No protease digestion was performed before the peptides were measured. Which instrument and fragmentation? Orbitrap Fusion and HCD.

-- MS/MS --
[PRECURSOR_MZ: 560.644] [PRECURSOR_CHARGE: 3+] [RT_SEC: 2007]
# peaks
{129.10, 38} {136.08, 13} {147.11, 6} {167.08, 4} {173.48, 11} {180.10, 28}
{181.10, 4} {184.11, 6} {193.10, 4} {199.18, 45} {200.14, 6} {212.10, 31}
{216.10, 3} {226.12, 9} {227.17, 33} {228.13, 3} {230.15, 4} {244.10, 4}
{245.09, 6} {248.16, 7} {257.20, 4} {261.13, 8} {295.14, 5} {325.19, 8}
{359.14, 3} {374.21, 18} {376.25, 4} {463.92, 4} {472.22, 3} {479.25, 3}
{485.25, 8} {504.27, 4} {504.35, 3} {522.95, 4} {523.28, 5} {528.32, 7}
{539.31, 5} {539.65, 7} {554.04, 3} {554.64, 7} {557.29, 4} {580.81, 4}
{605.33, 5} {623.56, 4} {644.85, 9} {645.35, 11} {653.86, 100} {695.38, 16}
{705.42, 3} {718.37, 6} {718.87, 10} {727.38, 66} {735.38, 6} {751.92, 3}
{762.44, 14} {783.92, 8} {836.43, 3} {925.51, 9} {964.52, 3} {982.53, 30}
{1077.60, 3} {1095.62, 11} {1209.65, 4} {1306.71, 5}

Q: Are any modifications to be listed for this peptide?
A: Yes. On the peptide: oxidation on M3.

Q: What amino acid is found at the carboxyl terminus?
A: K, lysine.

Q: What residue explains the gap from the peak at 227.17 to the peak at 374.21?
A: A difference of 147.04 is observed; it matches methionine (M) with oxidation, residue mass 147.04.

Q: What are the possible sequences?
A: ILM[+15.9949]PNIGYGSNKKTK
Confidence: 99%

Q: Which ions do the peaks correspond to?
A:
mz,ion
147.11,y1
248.16,y2
376.25,y3
504.35,y4
705.42,y6
762.44,y7
925.51,y8
982.53,y9
1095.62,y10
1209.65,y11
605.33,y11²⁺
1306.71,y12
653.86,y12²⁺
727.38,y13²⁺
485.25,y13³⁺
783.92,y14²⁺
522.95,y14³⁺
227.17,b2
374.21,b3
129.10,y1-H2O
230.15,y2-H2O
964.52,y9-H2O
1077.60,y10-H2O
539.31,y10-H2O²⁺
644.85,y12-H2O²⁺
645.35,y12-NH3²⁺
695.38,y13-CH4SO²⁺
718.37,y13-H2O²⁺
718.87,y13-NH3²⁺
751.92,y14-CH4SO²⁺
199.18,a2
554.64,prec-H2O³⁺
184.11,internal PN-CO
200.14,internal NI-CO
212.10,internal PN
228.13,internal NI
245.09,internal M[+15.9949]P
257.20,internal KK
261.13,internal LM[+15.9949]
325.19,internal PNI
359.14,internal M[+15.9949]PN
472.22,internal LM[+15.9949]PN
136.08,immonium Y
523.28,y14³⁺ M+1